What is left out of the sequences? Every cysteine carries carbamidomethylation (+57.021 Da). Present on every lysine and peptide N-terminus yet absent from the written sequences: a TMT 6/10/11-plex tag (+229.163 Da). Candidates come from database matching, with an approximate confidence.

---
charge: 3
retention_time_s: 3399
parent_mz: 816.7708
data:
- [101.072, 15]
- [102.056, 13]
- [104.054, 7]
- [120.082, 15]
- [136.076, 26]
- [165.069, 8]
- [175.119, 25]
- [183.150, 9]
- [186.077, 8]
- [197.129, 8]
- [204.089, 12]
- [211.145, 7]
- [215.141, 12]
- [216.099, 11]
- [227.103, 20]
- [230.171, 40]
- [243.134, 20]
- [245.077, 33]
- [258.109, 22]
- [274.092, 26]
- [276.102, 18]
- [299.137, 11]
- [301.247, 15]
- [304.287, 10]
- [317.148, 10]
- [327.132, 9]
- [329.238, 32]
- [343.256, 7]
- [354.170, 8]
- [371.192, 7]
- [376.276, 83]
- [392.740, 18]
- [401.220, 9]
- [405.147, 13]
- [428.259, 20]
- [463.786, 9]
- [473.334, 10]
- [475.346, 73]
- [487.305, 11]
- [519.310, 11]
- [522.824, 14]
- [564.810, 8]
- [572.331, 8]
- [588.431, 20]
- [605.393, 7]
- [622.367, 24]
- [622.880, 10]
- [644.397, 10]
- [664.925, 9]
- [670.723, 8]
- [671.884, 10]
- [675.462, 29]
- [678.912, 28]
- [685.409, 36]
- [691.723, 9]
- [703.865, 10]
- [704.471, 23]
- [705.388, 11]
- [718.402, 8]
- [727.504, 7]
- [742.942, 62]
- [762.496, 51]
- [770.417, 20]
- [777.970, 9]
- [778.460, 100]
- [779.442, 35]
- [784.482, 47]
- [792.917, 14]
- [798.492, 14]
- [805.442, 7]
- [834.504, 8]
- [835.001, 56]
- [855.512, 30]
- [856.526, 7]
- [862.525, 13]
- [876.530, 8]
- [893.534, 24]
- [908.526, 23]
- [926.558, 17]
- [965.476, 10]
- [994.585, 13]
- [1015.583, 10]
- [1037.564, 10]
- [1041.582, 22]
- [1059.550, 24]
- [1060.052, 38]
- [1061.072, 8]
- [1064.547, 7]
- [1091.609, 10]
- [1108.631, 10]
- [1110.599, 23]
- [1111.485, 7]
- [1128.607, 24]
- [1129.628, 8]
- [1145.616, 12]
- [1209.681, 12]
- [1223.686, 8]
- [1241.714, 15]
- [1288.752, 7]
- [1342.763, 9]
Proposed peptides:
1. LKDLEEGIQALM(+15.99)QELED (prob. 60%)
Neutral mass: 2447.291 Da
Annotation: b1 at 343.256, b7++ at 622.367, b8++ at 678.912, b9++ at 742.942, b10++ at 778.460, b11++ at 835.001, b12++ at 908.526, y2-H2O at 245.077, imm(Q) at 101.072, imm(E) at 102.056, imm(M) at 104.054, tag ion at 230.171

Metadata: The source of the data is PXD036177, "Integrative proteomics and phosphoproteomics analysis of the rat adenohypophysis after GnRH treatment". The sample material stems from Rattus norvegicus. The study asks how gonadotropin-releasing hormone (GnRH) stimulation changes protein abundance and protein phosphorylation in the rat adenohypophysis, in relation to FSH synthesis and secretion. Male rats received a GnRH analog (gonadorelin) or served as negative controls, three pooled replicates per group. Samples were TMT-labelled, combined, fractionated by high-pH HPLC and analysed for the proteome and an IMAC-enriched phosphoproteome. Sample conditions: material: adenohypophysis; multiplexed conditions: negative control and GnRH (gonadorelin) treated. Proteolytic enzyme: trypsin. The measurements used Q Exactive HF as the mass spectrometer and HCD for fragmentation.